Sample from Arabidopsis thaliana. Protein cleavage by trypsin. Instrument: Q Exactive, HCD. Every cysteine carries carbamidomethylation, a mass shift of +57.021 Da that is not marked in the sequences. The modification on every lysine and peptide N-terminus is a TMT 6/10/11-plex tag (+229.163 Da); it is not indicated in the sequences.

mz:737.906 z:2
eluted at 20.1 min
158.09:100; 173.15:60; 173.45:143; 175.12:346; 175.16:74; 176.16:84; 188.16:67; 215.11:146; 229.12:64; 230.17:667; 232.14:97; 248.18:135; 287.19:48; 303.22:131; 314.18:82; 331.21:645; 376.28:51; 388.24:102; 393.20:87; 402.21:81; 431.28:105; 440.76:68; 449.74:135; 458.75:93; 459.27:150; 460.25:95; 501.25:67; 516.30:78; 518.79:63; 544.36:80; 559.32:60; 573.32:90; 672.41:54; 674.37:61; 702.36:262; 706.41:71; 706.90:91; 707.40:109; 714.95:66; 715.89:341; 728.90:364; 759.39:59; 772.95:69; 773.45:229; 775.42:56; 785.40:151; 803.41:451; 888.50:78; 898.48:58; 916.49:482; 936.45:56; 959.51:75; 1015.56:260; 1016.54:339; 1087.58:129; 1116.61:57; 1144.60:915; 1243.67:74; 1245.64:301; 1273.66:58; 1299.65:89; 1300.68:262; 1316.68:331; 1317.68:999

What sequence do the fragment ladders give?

A precursor at m/z 737.906 with charge 2+ means a neutral mass of 1473.797 Da.

With water plus a proton (19.018) as the starting point, the y ladder from the C-terminus reads:
y1 175.12: +156.10 = R
y2 232.14: +57.02 = G
y3 331.21: +99.07 = V
y4 460.25: +129.04 = E
y5 559.32: +99.07 = V
y6 672.41: +113.09 = L/I
y7 773.45: +101.04 = T
y? 959.51: +186.06 = maybe W, or A + D, or E + G; order not shown
y? 1016.54: +57.03 = G
y? 1087.58: +71.04 = A
MH+ - last y ion: 387.22 = maybe A + S, or G + T, after taking off the terminal +229.16; order not shown

For the b series, read from the N-terminus and start from a proton (1.007):
b2 388.24: +387.23 = maybe A + S, or G + T, after taking off the terminal +229.16; order not shown
b3 459.27: +71.03 = A
b4 516.30: +57.03 = G
b5 573.32: +57.02 = G
b6 702.36: +129.04 = E
b7 803.41: +101.05 = T
b8 916.49: +113.08 = L/I
b9 1015.56: +99.07 = V
b10 1144.60: +129.04 = E
b11 1243.67: +99.07 = V
b12 1300.68: +57.01 = G
End of the b ladder to MH+ - H2O: 156.11 = R

From these steps alone: {387.23}AGGETLVEVGR. Each L may be isoleucine.

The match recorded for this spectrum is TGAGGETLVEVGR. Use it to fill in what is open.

- (tmt)-TG: calculated 387.232, observed 387.23
Total: 1473.799 Da calculated, 1473.797 Da from the precursor.

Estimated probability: 0.98
Assigned peaks: b10 = 1144.60, whole tag = 230.17, y3 = 331.21, b8 = 916.49, b7 = 803.41, precursor-H2O++ = 728.90, y1 = 175.12, y10 = 1016.54, b12 = 1300.68, b6 = 702.36, b9 = 1015.56, y7 = 773.45, b7-H2O = 785.40, b3 = 459.27, y2-NH3 = 215.11, a1 = 303.22, y11 = 1087.58, a3 = 431.28, b2 = 388.24, y1-NH3 = 158.09, y2 = 232.14, y4 = 460.25, b5 = 573.32, y3-NH3 = 314.18, b4 = 516.30, a8 = 888.50, y9 = 959.51, b11 = 1243.67, internal VE = 229.12, a6 = 674.37, y5 = 559.32, b8-H2O = 898.48, a10 = 1116.61, y6 = 672.41